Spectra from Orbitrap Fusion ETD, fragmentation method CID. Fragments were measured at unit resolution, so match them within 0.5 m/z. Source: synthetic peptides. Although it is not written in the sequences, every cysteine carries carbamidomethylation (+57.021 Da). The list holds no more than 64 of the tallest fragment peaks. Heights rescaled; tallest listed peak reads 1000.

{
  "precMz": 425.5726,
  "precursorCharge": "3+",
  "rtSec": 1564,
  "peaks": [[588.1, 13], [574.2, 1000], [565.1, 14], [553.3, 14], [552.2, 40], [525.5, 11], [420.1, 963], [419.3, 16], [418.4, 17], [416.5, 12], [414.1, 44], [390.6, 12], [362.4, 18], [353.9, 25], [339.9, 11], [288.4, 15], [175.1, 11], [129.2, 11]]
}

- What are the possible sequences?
  KPRIPMETFR [very high]

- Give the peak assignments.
  552.2 is y4; 553.3 is y4 isotope; 574.2 is y9 2+

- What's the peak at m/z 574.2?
  The annotation at m/z 574.2 is y9 2+, which stands for the last 9 residues (PRIPMETFR), charge 2+.

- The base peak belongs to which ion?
  Ion: y9 2+. m/z: 574.2. Corresponds to the last 9 residues (PRIPMETFR), charge 2+.

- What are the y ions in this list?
  y4 and y9.